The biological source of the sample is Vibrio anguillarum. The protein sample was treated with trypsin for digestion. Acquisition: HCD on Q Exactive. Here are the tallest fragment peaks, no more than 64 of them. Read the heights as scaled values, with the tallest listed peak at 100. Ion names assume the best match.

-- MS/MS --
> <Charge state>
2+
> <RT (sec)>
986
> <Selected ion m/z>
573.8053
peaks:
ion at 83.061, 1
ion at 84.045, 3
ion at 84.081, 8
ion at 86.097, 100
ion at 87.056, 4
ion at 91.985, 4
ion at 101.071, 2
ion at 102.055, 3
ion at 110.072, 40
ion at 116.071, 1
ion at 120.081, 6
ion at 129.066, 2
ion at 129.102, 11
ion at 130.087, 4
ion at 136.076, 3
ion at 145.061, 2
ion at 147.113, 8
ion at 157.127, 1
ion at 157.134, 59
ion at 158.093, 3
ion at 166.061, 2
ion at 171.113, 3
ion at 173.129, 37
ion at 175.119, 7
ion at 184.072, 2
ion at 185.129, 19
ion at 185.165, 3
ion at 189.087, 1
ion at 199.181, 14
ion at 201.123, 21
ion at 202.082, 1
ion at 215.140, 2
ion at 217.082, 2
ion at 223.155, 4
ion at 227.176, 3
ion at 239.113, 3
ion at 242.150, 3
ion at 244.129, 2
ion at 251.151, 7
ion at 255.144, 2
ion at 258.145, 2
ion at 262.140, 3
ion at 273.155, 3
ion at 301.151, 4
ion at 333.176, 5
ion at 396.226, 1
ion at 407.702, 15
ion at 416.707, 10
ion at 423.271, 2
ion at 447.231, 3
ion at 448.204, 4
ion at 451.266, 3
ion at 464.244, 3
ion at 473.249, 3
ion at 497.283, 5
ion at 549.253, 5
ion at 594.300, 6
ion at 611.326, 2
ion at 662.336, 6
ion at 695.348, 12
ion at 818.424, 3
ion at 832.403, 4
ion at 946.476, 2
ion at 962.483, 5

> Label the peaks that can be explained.
147.113 y1 +K
262.140 y2 +D
333.176 y3 +A
448.204 y4 +D
549.253 y5 +T
662.336 y6 +I
818.424 y8 +GV
962.483 y10 +GS
185.129 b2 +AL
242.150 b3 +G
129.102 y1-18
130.087 y1-17
244.129 y2-18
157.134 a2
145.061 internal GS
171.113 internal LG
184.072 internal GSG-18
189.087 internal TD-28
202.082 internal GSG
215.140 internal IT
217.082 internal TD
258.145 internal LGS
301.151 internal GSGV
84.081 imm(K-17)
86.097 imm(L/I)

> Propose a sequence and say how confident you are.
1. ALGSGVITDADK: confident

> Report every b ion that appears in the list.
b2 and b3.

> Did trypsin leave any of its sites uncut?
None.

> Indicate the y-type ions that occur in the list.
y1, y2, y3, y4, y5, y6, y8 and y10.